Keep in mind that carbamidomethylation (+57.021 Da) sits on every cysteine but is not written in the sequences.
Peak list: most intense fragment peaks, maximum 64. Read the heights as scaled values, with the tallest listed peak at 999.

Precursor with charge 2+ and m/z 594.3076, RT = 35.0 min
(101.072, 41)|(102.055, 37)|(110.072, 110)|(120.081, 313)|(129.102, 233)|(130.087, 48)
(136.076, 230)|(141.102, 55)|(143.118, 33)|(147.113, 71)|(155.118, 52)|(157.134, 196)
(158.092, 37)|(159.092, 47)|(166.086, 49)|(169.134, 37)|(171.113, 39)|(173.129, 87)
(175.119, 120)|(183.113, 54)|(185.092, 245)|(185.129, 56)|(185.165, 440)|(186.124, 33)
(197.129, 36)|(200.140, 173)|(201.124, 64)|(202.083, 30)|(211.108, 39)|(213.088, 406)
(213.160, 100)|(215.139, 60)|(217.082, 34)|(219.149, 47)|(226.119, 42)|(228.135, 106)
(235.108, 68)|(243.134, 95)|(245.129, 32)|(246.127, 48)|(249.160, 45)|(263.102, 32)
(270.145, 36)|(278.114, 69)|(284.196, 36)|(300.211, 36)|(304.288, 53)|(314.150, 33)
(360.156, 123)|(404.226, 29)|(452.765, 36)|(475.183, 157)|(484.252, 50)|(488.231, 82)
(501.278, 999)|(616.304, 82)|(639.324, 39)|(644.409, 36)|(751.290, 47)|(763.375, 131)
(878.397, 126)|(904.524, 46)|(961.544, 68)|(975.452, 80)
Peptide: LVPDFDPATGR 99%
Calculated monoisotopic mass: 1186.5982 Da
Share of listed intensity explained: 45%
Stretches of unproven order: L1-V2, A8-G10
Fragment matches: 501.278: y(5), 185.165: a(2), 120.081: imm. F, 475.183: internal PDFD, 763.375: y(7), 878.397: y(8), 360.156: internal PDF, 175.119: y(1), 213.160: b(2), 488.231: y(9)++, 616.304: y(6), 975.452: y(9), 484.252: y(5)-NH3, 158.092: y(1)-NH3, 270.145: internal PAT, 404.226: y(4)

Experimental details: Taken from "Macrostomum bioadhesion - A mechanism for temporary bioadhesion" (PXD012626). The sample under study is from Macrostomum lignano. Recorded for this sample: strain: DV1. Cleavage enzyme: trypsin. For these measurements the instrument was Q Exactive and fragmentation was done by HCD.